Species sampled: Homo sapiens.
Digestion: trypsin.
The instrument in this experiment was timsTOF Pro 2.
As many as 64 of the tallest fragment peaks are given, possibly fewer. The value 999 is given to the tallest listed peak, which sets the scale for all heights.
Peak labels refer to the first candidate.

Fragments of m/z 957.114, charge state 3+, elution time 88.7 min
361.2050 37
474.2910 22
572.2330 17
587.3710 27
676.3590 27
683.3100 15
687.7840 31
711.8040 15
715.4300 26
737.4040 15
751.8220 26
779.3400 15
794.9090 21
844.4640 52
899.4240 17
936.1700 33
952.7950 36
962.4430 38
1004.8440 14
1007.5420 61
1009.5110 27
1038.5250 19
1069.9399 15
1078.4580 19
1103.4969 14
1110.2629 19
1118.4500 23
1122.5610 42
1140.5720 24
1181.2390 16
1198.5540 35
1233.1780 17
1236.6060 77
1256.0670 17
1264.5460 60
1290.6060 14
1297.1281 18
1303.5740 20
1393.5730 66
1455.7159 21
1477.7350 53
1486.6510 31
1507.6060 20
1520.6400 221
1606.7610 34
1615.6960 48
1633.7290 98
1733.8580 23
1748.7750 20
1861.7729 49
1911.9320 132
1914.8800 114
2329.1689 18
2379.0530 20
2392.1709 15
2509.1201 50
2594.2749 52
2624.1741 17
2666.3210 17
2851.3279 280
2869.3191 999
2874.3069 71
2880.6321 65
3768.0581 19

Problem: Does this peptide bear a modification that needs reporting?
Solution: Yes, list oxidation on M2 and oxidation on M9.

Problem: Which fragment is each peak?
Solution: 361.2050 -> y3, 474.2910 -> y4, 572.2330 -> b5-H2O, 587.3710 -> y5, 687.7840 -> b11-H2O^2+, 715.4300 -> y6, 751.8220 -> b12-H2O^2+, 794.9090 -> y13-NH3^2+, 844.4640 -> y7, 1007.5420 -> y8, 1118.4500 -> b9-H2O, 1122.5610 -> y9, 1236.6060 -> y10, 1264.5460 -> b10, 1297.1281 -> y21^2+, 1303.5740 -> b21-H2O^2+, 1477.7350 -> y12, 1520.6400 -> b12, 1615.6960 -> b13-H2O, 1633.7290 -> b13, 1733.8580 -> y14, 2329.1689 -> y19-CH4SO, 2379.0530 -> b19-NH3, 2509.1201 -> b20, 2624.1741 -> b21, 2869.3191 -> p

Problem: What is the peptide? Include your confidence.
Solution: {"EM(+15.99)AEIRDQM(+15.99)QQQLNDYEQLLDVK": "near certain"}

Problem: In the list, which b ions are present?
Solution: b10, b12, b13, b20 and b21.

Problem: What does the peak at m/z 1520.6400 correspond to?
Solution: The peak at m/z 1520.6400 is b12: the first 12 residues (EMAEIRDQMQQQ), charge 1+.

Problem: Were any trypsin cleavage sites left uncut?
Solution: Yes: after R6 (1 in all).

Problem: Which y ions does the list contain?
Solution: y3, y4, y5, y6, y7, y8, y9, y10, y12, y14 and y21.